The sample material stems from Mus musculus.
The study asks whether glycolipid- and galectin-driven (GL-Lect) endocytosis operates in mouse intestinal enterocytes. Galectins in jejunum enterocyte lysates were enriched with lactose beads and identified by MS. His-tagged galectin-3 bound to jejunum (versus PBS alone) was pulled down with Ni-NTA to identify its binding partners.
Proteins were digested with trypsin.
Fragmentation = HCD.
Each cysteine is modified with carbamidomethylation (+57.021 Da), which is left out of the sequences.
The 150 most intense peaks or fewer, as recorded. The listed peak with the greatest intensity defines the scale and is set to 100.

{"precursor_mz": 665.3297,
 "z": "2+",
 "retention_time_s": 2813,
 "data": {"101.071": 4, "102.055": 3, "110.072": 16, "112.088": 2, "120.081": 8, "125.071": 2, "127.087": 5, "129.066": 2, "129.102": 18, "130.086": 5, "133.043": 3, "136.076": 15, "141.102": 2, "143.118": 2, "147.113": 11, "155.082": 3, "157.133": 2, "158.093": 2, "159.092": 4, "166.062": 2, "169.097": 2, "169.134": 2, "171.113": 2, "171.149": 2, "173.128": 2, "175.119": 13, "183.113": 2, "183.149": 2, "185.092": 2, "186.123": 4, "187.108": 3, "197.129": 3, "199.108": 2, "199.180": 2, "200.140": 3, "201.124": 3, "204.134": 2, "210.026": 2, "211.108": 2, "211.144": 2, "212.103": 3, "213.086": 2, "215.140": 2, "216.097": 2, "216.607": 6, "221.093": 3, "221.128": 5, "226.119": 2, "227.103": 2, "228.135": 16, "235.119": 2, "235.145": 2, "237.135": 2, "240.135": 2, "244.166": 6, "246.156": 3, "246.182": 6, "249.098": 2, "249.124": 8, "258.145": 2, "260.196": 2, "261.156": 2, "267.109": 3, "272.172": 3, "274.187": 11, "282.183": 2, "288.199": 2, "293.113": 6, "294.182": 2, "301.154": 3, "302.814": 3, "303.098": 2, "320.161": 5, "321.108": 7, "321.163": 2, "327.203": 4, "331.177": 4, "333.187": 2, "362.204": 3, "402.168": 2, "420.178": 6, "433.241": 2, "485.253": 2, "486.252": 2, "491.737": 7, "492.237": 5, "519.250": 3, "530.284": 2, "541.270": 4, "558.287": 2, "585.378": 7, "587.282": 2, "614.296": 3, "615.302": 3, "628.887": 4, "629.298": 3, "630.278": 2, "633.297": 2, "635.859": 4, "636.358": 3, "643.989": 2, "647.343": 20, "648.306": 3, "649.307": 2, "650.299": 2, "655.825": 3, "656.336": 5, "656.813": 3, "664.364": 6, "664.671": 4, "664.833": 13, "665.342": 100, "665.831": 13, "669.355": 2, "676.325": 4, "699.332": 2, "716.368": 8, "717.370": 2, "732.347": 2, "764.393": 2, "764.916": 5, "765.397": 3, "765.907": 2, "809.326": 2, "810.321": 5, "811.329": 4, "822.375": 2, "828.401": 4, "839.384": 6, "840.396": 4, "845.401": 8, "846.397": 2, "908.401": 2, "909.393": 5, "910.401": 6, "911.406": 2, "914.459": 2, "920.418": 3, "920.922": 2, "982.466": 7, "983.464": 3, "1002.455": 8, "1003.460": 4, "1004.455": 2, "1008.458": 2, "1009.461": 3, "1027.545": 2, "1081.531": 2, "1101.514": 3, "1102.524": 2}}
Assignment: TFVHEWAHFR [fairly confident]
PTMs: none
Explained intensity: 18%
Bonds covered: 7 of 9
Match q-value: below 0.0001
Neutral mass: 1328.645 Da
Residues whose order the peaks leave open: T1-F2, A7-H8
Peak assignments: 102.055 [immonium E], 110.072 [immonium H], 112.088 [immonium R-NH3], 120.081 [immonium F], 158.093 [y(1)-NH3+], 159.092 [immonium W], 175.119 [y(1)+], 221.128 [a(2)+], 249.124 [b(2)+], 485.253 [b(4)+], 491.737 [y(7)++], 492.237 [y(7)++ isotope], 530.284 [y(4)+], 541.270 [y(8)++], 614.296 [b(5)+], 656.813 [parent-NH3++], 699.332 [y(5)-NH3+], 716.368 [y(5)+], 717.370 [y(5)+ isotope], 845.401 [y(6)+], 982.466 [y(7)+], 983.464 [y(7)+ isotope], 1008.458 [b(8)+], 1081.531 [y(8)+]